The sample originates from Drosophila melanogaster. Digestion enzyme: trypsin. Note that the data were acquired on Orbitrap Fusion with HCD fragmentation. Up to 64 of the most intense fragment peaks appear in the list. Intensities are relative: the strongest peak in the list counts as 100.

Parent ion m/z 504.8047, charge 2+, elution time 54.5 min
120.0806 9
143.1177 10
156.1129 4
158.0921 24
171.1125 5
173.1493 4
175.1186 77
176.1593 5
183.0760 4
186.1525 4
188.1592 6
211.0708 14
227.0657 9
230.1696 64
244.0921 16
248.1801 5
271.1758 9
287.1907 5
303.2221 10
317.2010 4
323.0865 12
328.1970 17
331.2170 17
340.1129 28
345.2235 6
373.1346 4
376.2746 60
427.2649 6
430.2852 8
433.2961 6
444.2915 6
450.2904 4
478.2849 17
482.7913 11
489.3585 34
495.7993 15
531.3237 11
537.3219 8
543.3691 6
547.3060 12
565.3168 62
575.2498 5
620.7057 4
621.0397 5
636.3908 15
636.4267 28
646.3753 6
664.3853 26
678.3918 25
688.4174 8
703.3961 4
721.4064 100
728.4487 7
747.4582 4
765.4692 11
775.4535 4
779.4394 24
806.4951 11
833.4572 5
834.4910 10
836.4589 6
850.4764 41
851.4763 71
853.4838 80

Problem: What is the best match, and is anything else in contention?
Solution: [TMT6plex]-TFSVGLR, probability 0.99

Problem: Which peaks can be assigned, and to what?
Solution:
120.0806 imm. F
143.1177 internal-GL-28
158.0921 y1-17
171.1125 internal-GL
175.1186 y1
230.1696 intact tag
271.1758 y2-17
303.2221 a1
328.1970 y3-17
331.2170 b1
345.2235 y3
427.2649 y4-17
444.2915 y4
450.2904 a2
478.2849 b2
495.7993 parent-18^2
531.3237 y5
537.3219 a3
547.3060 b3-18
565.3168 b3
636.3908 a4
646.3753 b4-18
664.3853 b4
678.3918 y6
703.3961 b5-18
721.4064 b5
806.4951 a6
834.4910 b6

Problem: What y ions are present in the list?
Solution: y1, y3, y4, y5 and y6.